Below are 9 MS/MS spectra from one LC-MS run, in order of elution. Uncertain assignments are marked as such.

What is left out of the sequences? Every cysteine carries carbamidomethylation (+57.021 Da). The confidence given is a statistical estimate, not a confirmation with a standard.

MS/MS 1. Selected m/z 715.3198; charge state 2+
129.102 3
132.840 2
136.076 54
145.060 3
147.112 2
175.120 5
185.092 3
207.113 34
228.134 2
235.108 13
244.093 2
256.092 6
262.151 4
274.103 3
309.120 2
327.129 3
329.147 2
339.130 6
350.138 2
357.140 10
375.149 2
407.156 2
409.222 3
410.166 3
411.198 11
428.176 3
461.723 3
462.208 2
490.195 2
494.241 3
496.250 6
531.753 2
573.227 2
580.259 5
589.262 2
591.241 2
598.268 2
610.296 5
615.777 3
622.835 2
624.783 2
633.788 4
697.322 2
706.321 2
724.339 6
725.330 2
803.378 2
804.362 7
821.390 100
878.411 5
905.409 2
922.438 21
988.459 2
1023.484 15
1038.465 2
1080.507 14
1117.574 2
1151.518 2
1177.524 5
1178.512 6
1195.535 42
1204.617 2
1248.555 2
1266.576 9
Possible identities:
  YAN[Deamidated]GTTPNNSFSR [0.99]
Mods: deamidation on N3
Formula: C60H88N18O23
Cleavages seen: 12 of 12
Peak assignments: y1+ +R 175.12; y2+ +S 262.15; y3+ +F 409.22; y4+ +S 496.25; y5+ +N 610.30; y6+ +N 724.34; y7+ +P 821.39; y7++ 411.20; y8+ +T 922.44; y8++ 461.72; y9+ +T 1023.48; y10+ +G 1080.51; y11+ +N[Deamidated] 1195.54; y11++ 598.27; y12+ +A 1266.58; y12++ 633.79; b2+ +YA 235.11; b3+ +N[Deamidated] 350.14; b4+ +G 407.16; y7-H2O+ 803.38; y7-NH3+ 804.36; y8-NH3+ 905.41; y10-H2O++ 531.75; y11-H2O+ 1177.52; y11-NH3+ 1178.51; y11-H2O++ 589.26; y12-H2O+ 1248.56; y12-H2O++ 624.78; b5-H2O+ 490.20; b6-H2O+ 591.24; a2+ 207.11; parent-H2O++ 706.32; internal-AN[Deamidated]G 244.09; internal-N[Deamidated]GT-H2O 256.09; internal-N[Deamidated]GT 274.10; internal-N[Deamidated]GTT 375.15; immonium Y 136.08

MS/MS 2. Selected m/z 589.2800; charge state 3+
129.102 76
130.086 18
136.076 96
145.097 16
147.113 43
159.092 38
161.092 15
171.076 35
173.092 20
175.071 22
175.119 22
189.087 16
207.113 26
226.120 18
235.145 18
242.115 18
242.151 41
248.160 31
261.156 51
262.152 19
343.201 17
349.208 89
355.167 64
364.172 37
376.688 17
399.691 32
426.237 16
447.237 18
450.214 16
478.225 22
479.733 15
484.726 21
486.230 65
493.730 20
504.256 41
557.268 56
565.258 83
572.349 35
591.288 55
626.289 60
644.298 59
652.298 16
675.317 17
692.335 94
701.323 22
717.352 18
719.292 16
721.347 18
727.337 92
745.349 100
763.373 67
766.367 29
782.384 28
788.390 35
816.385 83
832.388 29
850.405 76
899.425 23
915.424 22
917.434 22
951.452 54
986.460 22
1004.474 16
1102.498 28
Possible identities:
  DSTIRVEEN[Deamidated]GVSSESR [0.85]
Mods: deamidation on N9
Formula: C69H116N22O32
Cleavages seen: 8 of 15
Peak assignments: y1+ +R 175.12; y2+ +S 262.15; y4+ +SE 478.23; y5+ +S 565.26; y7+ +GV 721.35; y12++ 675.32; y14++ +TI 782.38; b10+ 1102.50; a2+ 175.07

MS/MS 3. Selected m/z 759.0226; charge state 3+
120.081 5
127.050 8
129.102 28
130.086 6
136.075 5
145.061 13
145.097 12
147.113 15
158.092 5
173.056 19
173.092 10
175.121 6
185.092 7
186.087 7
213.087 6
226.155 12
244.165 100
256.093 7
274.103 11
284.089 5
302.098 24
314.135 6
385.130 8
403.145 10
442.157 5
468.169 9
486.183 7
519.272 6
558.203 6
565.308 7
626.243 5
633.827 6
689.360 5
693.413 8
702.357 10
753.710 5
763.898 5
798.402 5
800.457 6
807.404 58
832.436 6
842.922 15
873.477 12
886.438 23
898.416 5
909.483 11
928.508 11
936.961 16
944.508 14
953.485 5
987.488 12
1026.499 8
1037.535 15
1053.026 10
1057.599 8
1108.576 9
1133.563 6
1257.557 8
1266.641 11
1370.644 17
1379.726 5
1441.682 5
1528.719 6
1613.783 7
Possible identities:
  N[Deamidated]GETTSAPTDEDKQDLGSAIPK [0.90]
Mods: deamidation on N1
Formula: C93H151N25O41
Cleavages seen: 10 of 21
Peak assignments: y1+ +K 147.11; y2+ +P 244.17; y8+ 800.46; y9+ +Q 928.51; y15++ 807.40; y16++ +A 842.92; y17++ +S 886.44; y18++ +T 936.96; y19++ +T 987.49; b2+ +N[Deamidated]G 173.06; b3+ +E 302.10; b4+ +T 403.15; y1-H2O+ 129.10; y1-NH3+ 130.09; y2-H2O+ 226.16; y15-H2O++ 798.40; b3-H2O+ 284.09; b5-H2O+ 486.18; a2+ 145.06; a3+ 274.10; internal-PTD 314.14; internal-PTDED 558.20

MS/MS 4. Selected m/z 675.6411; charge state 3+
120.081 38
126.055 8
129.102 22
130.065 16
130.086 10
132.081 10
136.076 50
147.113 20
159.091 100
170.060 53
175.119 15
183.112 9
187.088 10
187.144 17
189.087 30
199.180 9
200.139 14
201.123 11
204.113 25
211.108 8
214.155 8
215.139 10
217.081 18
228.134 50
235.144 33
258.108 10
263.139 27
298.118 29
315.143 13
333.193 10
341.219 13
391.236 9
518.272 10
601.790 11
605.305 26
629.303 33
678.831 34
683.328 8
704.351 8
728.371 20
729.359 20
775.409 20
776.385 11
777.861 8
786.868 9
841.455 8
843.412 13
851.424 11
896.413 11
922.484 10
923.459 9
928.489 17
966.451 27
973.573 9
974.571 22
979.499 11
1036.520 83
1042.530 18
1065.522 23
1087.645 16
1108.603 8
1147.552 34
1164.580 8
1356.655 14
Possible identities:
  SEQEWAN[Deamidated]HNSLVSYFGR [0.90]
Mods: deamidation on N7
Formula: C89H125N25O30
Cleavages seen: 8 of 16
Peak assignments: y1+ +R 175.12; y5+ 629.30; y6+ +V 728.37; y7+ +L 841.46; y8+ +S 928.49; y9+ +N 1042.53; y12++ +AN[Deamidated]H 683.33; b2+ +SE 217.08; y15-NH3++ 896.41; a2+ 189.09; immonium F 120.08; immonium Y 136.08; immonium W 159.09

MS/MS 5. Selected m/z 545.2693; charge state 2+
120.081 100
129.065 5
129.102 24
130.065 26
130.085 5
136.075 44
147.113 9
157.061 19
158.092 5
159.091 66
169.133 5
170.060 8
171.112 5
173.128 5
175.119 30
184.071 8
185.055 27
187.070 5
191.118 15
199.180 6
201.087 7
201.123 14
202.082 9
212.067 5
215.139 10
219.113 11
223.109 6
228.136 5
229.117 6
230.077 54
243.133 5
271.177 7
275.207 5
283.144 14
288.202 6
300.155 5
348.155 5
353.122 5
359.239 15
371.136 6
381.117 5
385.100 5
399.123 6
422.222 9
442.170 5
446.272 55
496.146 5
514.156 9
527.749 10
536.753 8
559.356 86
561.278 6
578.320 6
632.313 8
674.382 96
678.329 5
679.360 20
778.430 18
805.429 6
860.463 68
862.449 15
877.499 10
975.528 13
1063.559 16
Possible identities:
  NN[Deamidated]WDLSALR [0.65]
  N[Deamidated]NWDLSALR [0.30]
Localization is not certain.
Peak assignments, assuming the first: y1+ +R 175.12; y2+ +L 288.20; y3+ +A 359.24; y4+ +S 446.27; y5+ +L 559.36; y6+ +D 674.38; y7+ +W 860.46; b2+ +NN[Deamidated] 230.08; y1-NH3+ 158.09; y2-NH3+ 271.18; y7-NH3++ 422.22; b2-H2O+ 212.07; b4-NH3+ 514.16; a2+ 202.08; parent-NH3++ 536.75; internal-LS-CO 173.13; internal-LS 201.12; internal-DL 229.12; immonium W 159.09

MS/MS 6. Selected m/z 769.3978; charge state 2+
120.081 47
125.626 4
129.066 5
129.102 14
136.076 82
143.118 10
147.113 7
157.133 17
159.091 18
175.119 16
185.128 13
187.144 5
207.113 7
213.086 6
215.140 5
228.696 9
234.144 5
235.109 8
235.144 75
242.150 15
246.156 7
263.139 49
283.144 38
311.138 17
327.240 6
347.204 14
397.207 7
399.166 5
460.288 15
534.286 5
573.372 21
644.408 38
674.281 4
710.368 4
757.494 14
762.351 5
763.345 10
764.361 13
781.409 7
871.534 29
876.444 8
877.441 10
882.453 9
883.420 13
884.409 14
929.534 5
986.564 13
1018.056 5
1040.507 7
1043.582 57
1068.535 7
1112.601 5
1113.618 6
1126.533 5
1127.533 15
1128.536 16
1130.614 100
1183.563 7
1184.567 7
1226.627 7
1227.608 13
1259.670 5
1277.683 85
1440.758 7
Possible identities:
  ALGIDWTAEAIYSK [0.99]
Mods: none
Formula: C71H108N16O22
Cleavages seen: 10 of 13
Peak assignments: y1+ +K 147.11; y2+ +S 234.14; y3+ +Y 397.21; y6+ +EAI 710.37; y7+ +A 781.41; y8+ +T 882.45; y9+ +W 1068.54; y10+ +D 1183.56; b2+ +AL 185.13; b3+ +G 242.15; y1-H2O+ 129.10; a2+ 157.13; immonium Y 136.08; immonium W 159.09; y10+ M+1 1184.57

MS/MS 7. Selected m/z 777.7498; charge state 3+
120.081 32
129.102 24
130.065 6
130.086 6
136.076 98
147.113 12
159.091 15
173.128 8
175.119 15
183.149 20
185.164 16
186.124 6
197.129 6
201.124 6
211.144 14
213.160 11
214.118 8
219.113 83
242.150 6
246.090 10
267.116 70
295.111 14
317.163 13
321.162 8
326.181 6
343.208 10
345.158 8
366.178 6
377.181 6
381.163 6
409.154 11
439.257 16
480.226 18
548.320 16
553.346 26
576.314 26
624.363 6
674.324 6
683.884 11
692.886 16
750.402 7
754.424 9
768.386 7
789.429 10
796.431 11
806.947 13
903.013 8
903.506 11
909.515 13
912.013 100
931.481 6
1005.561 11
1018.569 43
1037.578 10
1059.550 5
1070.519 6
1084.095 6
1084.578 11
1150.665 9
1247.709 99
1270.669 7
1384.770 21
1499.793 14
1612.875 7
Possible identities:
  YMGGVPILDHPLQLNEPLPAR selected as M+1 [0.99]
Mods: none
Formula: C106H168N28O29S
Cleavages seen: 15 of 20
Peak assignments: y1+ +R 175.12; y3+ +PA 343.21; y5+ +PL 553.35; y7+ +NE 796.43; y8+ +L 909.52; y9+ +Q 1037.58; y10+ +L 1150.67; y11+ +P 1247.71; y11++ 624.36; y12+ +H 1384.77; y12++ 692.89; y13+ +D 1499.79; y13++ 750.40; y14+ +L 1612.88; y14++ 806.95; y16++ +PI 912.01; y19++ +GGV 1018.57; y20++ +M 1084.10; b2+ +YM 295.11; b4+ +GG 409.15; y3-NH3+ 326.18; y12-H2O++ 683.88; y16-H2O++ 903.01; y16-NH3++ 903.51; a2+ 267.12; internal-PI-CO 183.15; internal-VP 197.13; internal-PI 211.14; internal-GGV 214.12; internal-LQ 242.15; internal-MGG 246.09; internal-MGGV 345.16; internal-LDH 366.18; internal-PILD 439.26; internal-PILDH 576.31; immonium Y 136.08

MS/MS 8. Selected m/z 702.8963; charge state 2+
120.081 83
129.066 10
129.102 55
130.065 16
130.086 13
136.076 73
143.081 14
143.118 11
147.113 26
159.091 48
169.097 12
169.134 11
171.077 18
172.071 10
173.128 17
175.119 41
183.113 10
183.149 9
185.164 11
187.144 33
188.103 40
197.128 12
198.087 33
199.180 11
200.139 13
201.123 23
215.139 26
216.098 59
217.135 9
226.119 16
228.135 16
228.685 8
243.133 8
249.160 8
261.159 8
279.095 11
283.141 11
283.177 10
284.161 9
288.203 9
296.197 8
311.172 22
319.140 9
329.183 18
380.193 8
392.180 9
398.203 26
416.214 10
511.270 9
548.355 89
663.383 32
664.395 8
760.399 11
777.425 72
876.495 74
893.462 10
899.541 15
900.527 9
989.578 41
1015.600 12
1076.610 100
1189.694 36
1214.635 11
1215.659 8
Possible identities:
  NTLSLVNN[Deamidated]FIIR [0.99]
Mods: deamidation on N8
Formula: C63H105N17O19
Cleavages seen: 9 of 11
Peak assignments: y1+ +R 175.12; y2+ +I 288.20; y4+ +FI 548.36; y5+ +N[Deamidated] 663.38; y6+ +N 777.43; y7+ +V 876.50; y8+ +L 989.58; y9+ +S 1076.61; y10+ +L 1189.69; b2+ +NT 216.10; b3+ +L 329.18; b4+ +S 416.21; y6-NH3+ 760.40; b2-H2O+ 198.09; b3-H2O+ 311.17; b4-H2O+ 398.20; a2+ 188.10; internal-LS-CO 173.13; internal-LS-H2O 183.11; internal-TL-CO 187.14; internal-TL-H2O 197.13; internal-LS 201.12; internal-TL 215.14; internal-FI 261.16; immonium F 120.08

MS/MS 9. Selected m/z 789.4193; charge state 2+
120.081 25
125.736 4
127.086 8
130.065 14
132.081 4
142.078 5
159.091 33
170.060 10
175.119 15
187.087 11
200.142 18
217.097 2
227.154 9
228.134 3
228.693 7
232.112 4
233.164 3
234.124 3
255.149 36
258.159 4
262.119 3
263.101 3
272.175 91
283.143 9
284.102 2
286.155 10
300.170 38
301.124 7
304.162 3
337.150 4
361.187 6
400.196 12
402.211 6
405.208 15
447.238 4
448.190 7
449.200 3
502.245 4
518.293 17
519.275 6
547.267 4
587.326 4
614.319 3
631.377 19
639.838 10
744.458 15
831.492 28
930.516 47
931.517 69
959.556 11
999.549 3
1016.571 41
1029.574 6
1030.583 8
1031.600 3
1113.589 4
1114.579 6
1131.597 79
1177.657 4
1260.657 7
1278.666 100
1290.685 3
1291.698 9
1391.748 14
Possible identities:
  WLFN[Deamidated]GQSLLLTER [0.99]
Mods: deamidation on N4
Formula: C73H112N18O21
Cleavages seen: 12 of 12
Peak assignments: y1+ +R 175.12; y2+ +E 304.16; y3+ +T 405.21; y4+ +L 518.29; y5+ +L 631.38; y6+ +L 744.46; y7+ +S 831.49; y8+ +Q 959.56; y9+ +G 1016.57; y10+ +N[Deamidated] 1131.60; y11+ +F 1278.67; y11++ 639.84; y12+ +L 1391.75; b2+ +WL 300.17; b3+ +F 447.24; y9-NH3+ 999.55; y10-H2O+ 1113.59; y10-NH3+ 1114.58; y11-H2O+ 1260.66; a2+ 272.18; internal-FN[Deamidated] 263.10; immonium F 120.08; immonium W 159.09

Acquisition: Digestion of the proteins employed trypsin. Acquisition details: instrument Q Exactive HF, fragmentation HCD.